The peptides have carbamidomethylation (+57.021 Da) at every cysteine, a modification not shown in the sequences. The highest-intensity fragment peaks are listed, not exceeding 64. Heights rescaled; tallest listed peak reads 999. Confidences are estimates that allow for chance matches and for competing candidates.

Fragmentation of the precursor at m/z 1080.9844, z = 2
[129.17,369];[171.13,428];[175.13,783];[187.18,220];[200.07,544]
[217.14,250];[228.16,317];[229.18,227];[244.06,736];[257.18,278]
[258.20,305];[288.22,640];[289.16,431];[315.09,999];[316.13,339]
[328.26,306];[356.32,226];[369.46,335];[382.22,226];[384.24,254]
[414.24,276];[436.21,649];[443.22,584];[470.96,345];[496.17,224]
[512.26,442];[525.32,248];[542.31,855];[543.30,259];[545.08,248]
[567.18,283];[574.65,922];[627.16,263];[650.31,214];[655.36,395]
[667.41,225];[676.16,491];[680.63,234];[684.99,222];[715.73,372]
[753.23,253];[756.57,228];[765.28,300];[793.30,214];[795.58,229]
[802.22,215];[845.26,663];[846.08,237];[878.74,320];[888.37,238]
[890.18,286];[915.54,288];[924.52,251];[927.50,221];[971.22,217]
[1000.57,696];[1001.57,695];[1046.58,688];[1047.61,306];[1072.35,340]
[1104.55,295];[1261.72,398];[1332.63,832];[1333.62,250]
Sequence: DAGAQVISSPMSHDDVDNFR 99%
PTMs: none
Theoretical neutral mass: 2159.9542 Da
Precursor error: +0.0 ppm
Bond coverage: 12 of 19
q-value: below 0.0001
Interpreted peaks: y1 175.13, b2 187.18, b3 244.06, b4 315.09, y3 436.21, b5 443.22, b6-NH3 525.32, b6 542.31, b6+i 543.30, y5 650.31, b7 655.36, b15^2 756.57, y6 765.28, prec-H2O^2 1072.35, y9 1104.55, y11 1332.63, y11+i 1333.62

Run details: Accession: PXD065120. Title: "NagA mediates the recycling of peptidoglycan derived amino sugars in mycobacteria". The sample was obtained from Mycolicibacterium smegmatis. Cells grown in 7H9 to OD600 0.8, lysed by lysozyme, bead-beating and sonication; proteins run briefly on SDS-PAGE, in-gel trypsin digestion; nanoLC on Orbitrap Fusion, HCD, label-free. Experimental condition: material: whole cells; medium: Middlebrook 7H9; time: mid-exponential phase (OD600 0.8); genotype: nagA deletion mutant. The enzyme used for digestion was trypsin. The peptides were measured on Orbitrap Fusion. Expect fragment mass errors of up to 0.5 m/z.